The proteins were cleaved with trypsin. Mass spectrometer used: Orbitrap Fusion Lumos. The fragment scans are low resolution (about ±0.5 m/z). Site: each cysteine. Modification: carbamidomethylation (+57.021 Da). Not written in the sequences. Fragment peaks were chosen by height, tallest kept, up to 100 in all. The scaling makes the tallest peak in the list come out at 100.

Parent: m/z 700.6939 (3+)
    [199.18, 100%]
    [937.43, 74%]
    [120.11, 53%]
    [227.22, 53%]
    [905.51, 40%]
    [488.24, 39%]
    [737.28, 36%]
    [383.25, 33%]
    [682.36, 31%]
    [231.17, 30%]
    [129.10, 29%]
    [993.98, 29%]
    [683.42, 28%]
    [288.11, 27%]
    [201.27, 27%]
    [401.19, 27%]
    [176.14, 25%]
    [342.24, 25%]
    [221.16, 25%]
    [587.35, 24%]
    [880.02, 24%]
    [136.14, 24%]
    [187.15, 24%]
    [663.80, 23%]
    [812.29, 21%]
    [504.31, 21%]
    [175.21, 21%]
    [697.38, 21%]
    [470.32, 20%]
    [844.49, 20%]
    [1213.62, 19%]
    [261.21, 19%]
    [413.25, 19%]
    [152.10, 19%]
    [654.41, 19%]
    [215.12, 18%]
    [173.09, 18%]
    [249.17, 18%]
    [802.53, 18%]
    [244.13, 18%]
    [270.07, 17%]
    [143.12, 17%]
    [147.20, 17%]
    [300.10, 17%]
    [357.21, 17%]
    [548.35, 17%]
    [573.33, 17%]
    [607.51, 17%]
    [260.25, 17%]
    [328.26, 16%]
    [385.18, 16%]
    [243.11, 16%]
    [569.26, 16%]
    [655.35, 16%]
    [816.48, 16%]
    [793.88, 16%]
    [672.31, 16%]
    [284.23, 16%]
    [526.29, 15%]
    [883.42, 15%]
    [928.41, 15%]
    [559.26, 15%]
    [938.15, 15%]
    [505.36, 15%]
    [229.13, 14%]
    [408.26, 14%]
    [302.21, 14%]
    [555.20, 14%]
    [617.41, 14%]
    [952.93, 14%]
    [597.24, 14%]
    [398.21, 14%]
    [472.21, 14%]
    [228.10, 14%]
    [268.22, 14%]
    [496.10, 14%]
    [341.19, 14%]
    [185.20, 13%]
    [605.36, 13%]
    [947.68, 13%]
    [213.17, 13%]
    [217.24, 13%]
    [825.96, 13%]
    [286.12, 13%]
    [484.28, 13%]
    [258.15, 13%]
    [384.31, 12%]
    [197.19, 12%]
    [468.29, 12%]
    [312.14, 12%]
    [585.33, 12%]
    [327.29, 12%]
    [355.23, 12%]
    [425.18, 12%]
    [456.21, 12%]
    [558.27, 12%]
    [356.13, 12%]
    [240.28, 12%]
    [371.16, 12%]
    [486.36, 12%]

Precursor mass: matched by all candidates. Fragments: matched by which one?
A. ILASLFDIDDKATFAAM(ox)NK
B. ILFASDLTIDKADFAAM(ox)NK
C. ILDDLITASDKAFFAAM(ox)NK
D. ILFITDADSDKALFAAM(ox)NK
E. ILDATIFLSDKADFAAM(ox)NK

E fits best. b and y ions matched in the spectrum: 9 for A, 10 for B, 12 for C, 10 for D and 19 for E.

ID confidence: probable
Assigned peaks: 120.11 (imm(F)); 129.10 (y1-H2O); 147.20 (y1); 199.18 (a2); 227.22 (b2); 261.21 (y2); 342.24 (b3); 408.26 (y3); 413.25 (b4); 488.24 (b9 2+); 607.51 (y11 2+); 663.80 (y12 2+); 697.38 (y6); 737.28 (y13 2+); 793.88 (y14 2+); 812.29 (y7); 844.49 (y15 2+); 880.02 (y16 2+); 883.42 (y8); 937.43 (y17 2+); 993.98 (y18 2+); 1213.62 (y11)